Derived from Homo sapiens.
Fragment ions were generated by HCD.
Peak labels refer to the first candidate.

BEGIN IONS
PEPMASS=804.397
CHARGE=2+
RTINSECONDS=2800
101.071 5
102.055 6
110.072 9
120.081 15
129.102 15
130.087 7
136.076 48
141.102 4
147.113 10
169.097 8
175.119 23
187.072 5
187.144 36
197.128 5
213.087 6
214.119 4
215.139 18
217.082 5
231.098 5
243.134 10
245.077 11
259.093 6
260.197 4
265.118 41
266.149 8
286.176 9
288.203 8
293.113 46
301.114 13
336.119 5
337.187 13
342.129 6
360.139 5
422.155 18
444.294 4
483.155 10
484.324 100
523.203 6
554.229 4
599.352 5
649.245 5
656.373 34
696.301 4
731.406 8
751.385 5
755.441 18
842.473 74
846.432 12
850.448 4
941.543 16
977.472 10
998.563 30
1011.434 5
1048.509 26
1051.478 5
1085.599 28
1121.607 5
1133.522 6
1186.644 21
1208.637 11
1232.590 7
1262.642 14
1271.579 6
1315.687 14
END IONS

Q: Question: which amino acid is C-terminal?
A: The residue is arginine (R).

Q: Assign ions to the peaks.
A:
ion	m/z
y1 +R	175.119
y2 +L	288.203
y4 +PV	484.324
y5 +D	599.352
y6 +G	656.373
y7 +V	755.441
y8 +S	842.473
y9 +V	941.543
y10 +G	998.563
y11 +S	1085.599
y12 +T	1186.644
y13 +E	1315.687
b2 +YE	293.113
b3 +E	422.155
b4 +T	523.203
b6-H2O	649.245
a2	265.118
int(PV)	197.128
int(DP)	213.087
int(ET)	231.098
int(EE)	259.093
int(VSV)	286.176
int(EET-H2O)	342.129
int(EET)	360.139
immonium E	102.055
immonium Y	136.076

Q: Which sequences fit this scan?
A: YEETSGVSVGDPVLR, 0.99

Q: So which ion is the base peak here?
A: The signal at m/z 484.324 corresponds to y4, namely the last 4 residues (PVLR), charge 1+.

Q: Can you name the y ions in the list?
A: y1, y2, y4, y5, y6, y7, y8, y9, y10, y11, y12 and y13.

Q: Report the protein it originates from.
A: V-type proton ATPase catalytic subunit A (ATP6V1A, P38606), residues 67 to 81.